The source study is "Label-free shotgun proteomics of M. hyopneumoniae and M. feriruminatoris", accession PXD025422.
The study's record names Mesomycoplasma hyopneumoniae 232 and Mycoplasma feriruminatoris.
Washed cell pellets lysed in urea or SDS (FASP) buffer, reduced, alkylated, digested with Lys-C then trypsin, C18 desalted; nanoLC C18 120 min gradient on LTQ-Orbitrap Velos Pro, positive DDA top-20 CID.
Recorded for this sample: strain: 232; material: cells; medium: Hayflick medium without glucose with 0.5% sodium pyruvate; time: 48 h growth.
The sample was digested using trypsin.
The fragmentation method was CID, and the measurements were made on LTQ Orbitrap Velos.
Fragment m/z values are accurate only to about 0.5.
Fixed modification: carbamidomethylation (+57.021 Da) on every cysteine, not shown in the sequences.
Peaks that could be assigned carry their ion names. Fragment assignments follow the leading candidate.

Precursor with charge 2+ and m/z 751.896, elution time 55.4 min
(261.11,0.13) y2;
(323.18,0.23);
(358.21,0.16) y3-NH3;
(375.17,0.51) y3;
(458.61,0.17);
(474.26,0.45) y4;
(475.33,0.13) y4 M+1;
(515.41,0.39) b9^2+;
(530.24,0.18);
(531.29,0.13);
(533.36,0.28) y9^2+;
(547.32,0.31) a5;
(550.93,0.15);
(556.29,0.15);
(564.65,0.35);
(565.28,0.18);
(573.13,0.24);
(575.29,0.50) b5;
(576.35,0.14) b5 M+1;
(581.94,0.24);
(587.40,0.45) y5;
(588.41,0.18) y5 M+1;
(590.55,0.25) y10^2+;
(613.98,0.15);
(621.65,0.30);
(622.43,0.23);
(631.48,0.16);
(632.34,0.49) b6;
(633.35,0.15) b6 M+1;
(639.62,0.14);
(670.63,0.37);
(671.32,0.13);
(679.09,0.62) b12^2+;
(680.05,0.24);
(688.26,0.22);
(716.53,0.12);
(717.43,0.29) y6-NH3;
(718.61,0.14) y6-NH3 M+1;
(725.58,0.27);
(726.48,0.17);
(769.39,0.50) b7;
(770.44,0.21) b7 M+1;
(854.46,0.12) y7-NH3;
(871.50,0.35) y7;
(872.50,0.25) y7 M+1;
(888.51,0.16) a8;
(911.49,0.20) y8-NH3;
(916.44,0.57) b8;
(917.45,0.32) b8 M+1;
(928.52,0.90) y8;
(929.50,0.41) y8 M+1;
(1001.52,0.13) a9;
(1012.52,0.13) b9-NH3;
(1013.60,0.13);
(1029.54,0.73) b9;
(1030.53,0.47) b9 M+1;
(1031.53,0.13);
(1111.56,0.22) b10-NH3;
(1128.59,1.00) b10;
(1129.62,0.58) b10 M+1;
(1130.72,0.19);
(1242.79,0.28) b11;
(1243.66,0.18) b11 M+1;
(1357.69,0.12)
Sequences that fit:
1) [Gln->pyro-Glu]-QLVNHGHFLVNNK	high
Elemental formula: C68H103N21O18; Monoisotopic mass: 1501.7790 Da; Explained intensity: 72%; Bonds covered: 10 of 12; Neutral mass: 1501.777 Da